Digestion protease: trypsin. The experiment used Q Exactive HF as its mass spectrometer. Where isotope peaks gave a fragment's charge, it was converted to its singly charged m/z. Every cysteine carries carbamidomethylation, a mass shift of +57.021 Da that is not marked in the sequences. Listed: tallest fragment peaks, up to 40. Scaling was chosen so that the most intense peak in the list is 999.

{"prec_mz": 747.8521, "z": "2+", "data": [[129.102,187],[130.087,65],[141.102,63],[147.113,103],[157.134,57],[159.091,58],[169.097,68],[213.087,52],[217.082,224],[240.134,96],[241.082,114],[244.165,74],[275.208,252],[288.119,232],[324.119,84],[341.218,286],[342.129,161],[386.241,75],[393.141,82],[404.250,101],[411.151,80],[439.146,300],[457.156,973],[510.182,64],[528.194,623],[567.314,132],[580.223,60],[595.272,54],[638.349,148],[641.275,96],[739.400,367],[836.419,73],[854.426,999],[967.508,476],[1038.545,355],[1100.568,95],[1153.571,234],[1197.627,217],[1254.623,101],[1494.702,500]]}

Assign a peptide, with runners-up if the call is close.
1) [Gln->pyro-Glu]-QETDAIDTAYEKK [very strong]

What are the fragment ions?
854.426 -> y(7); 457.156 -> b(4); 528.194 -> b(5); 1494.702 -> prec; 967.508 -> y(8); 739.400 -> y(6); 1038.545 -> y(9); 439.146 -> b(4)-H2O; 275.208 -> y(2); 1153.571 -> y(10); 288.119 -> internal TDA; 217.082 -> internal TD; 129.102 -> y(1)-H2O; 342.129 -> b(3); 638.349 -> y(5); 567.314 -> y(4); 241.082 -> b(2); 147.113 -> y(1); 1254.623 -> y(11); 404.250 -> y(3); 641.275 -> b(6); 324.119 -> b(3)-H2O; 386.241 -> y(3)-H2O; 836.419 -> y(7)-H2O; 130.087 -> y(1)-NH3; 510.182 -> b(5)-H2O; 213.087 -> a(2)